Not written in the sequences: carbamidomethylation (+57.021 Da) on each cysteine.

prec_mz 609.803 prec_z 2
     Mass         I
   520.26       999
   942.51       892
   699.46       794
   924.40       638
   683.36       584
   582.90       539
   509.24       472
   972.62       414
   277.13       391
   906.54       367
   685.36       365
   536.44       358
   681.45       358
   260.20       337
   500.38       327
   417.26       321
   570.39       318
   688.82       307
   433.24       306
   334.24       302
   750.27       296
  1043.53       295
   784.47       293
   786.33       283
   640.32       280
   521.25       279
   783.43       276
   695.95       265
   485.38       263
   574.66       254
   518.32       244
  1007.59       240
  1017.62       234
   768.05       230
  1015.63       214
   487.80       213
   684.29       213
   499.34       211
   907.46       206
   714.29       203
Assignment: FVSTTYSGVTR[+0.9840]
How sure: 90%
PTMs: citrullination on R11
Theoretical neutral mass: 1217.5928 Da
Bonds covered: 8 of 10
Source protein: Keratin, type II cytoskeletal 1 (KRT1, P04264)
Residues: 634-644
Taxon: Homo sapiens
Precursor neutral mass: 1217.591 Da
Residues whose order the peaks leave open: F1-V2, G8-V9
Peak assignments: 277.13: y2 +TR[+0.9840], 433.24: y4 +GV, 520.26: y5 +S, 683.36: y6 +Y, 784.47: y7 +T, 972.62: y9 +ST, 334.24: b3 +FVS, 699.46: b6 +TTY, 786.33: b7 +S, 942.51: b9 +GV, 1043.53: b10 +T, 417.26: b4-18, 518.32: b5-18, 1015.63: a10, 536.44: b5 or y10^2, 521.25: y5 M+1, 684.29: y6 M+1

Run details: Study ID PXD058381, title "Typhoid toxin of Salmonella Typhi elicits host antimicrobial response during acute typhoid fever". The sample is from Homo sapiens. Experimental condition: material: blood plasma, immunodepleted of 14 abundant proteins. Digestion: trypsin. Measured on LTQ Orbitrap Elite (CID). Fragment tolerance: 0.5 m/z.